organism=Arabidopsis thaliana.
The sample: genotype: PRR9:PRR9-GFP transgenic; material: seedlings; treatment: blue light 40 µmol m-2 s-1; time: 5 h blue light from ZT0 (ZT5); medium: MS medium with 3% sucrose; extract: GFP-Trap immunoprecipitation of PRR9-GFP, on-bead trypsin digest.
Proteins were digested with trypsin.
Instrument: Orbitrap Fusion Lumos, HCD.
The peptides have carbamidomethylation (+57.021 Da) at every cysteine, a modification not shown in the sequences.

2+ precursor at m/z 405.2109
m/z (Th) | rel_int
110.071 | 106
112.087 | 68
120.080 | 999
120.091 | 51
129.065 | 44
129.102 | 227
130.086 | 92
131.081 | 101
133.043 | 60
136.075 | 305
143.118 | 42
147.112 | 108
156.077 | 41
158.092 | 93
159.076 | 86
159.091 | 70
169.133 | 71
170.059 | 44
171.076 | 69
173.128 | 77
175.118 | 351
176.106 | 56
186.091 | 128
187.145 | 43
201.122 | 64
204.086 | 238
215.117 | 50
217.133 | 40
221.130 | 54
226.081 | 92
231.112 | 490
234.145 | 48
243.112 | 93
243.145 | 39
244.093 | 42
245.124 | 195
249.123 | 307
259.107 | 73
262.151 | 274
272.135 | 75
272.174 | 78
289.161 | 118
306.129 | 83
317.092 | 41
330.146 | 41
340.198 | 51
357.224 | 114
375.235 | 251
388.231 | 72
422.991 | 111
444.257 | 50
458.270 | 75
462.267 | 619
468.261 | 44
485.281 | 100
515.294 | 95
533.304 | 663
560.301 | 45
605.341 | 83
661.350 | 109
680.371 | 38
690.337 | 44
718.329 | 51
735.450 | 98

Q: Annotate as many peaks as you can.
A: 112.087 imm R-NH3; 120.080 imm F; 131.081 int(AS-CO); 158.092 y1-NH3+; 159.076 int(AS); 173.128 int(SL-CO); 175.118 y1+; 201.122 int(SL); 245.124 y2-NH3+; 249.123 a2+; 259.107 b2-H2O+; 262.151 y2+; 330.146 b3-H2O+; 357.224 y3-H2O+; 375.235 y3+; 444.257 y4-H2O+; 462.267 y4+; 515.294 y5-H2O+; 533.304 y5+; 680.371 y6+

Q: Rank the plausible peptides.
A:
- EFASLSR (0.99)

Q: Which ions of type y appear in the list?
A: y1, y2, y3, y4, y5 and y6.

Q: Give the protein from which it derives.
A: Eukaryotic translation initiation factor 4G (EIF4G, Q76E23), residues 1499 to 1505; the same sequence is also encoded elsewhere (other genes: 3).

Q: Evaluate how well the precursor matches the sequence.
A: Expected m/z 405.2112; deviation -0.8 ppm.